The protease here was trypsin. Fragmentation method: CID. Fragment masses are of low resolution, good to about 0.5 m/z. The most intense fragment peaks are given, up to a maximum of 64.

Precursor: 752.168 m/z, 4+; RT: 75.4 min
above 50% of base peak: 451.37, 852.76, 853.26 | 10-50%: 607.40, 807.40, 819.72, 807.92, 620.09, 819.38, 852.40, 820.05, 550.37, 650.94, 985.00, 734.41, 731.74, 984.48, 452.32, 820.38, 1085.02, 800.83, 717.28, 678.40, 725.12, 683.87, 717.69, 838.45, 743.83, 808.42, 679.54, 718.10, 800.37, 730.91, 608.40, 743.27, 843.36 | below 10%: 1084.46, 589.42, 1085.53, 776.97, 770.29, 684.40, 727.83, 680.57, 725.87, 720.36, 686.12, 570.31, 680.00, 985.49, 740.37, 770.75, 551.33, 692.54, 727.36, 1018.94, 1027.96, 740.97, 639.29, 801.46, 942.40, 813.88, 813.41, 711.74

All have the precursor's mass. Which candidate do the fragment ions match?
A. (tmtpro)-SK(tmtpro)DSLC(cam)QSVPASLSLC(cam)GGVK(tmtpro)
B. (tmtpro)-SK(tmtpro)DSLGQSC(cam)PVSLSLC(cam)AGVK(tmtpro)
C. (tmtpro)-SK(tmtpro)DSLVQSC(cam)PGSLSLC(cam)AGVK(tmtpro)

Best fit: C
Matching b and y ions: 5 for A, 11 for B and 15 for C.

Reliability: 99%
Peak identities: y(1) at 451.37; y(1) M+1 at 452.32; y(2) at 550.37; y(2) M+1 at 551.33; b(5)++ at 570.31; y(3)-H2O at 589.42; y(3) at 607.40; y(3) M+1 at 608.40; b(6)++ or y(9)++ at 620.09; y(4) at 678.40; b(7)++ at 683.87; y(12)++ at 776.97; b(9)++ at 807.40; y(5) at 838.45; b(13)++ at 985.00; b(14)++ at 1027.96; b(15)++ at 1085.02